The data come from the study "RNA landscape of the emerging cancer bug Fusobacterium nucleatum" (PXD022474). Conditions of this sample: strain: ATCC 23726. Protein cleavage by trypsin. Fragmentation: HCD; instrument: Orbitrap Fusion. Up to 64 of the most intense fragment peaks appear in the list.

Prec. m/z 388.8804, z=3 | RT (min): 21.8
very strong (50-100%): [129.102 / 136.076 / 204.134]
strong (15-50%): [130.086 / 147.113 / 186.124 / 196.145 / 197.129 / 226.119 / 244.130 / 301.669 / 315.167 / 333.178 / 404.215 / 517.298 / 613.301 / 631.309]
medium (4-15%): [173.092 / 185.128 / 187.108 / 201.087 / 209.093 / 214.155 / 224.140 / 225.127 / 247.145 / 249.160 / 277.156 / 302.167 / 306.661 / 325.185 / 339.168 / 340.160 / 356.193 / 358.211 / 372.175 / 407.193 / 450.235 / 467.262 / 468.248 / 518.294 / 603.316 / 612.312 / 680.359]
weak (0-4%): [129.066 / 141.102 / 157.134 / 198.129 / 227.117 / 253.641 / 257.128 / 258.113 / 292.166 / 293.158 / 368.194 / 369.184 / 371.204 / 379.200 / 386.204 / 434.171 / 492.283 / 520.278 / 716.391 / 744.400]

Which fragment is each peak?
  129.102 y1-H2O
  130.086 y1-NH3
  136.076 immonium Y
  147.113 y1
  157.134 int(LA-CO)
  173.092 int(AE-CO)
  185.128 int(LA)
  186.124 y2-H2O
  187.108 y2-NH3
  201.087 int(AE)
  204.134 y2
  214.155 a2
  224.140 b2-H2O
  244.130 int(DK)
  249.160 int(YL-CO)
  277.156 int(YL)
  292.166 int(KY)
  315.167 y3-H2O
  333.178 y3
  339.168 b3-H2O
  386.204 y4-H2O
  404.215 y4
  407.193 int(DKY)
  467.262 b4-H2O
  468.248 b4-NH3
  517.298 y5
  520.278 int(LDKY)
  631.309 b5-NH3
  680.359 y6
  744.400 b6-NH3

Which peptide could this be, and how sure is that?
  QLDKYLAEGK (99%)

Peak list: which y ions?
y1, y2, y3, y4, y5 and y6.

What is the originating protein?
2-hydroxyglutaryl-CoA dehydratase D-component (hgdB, D5RC19), residues 21 to 30.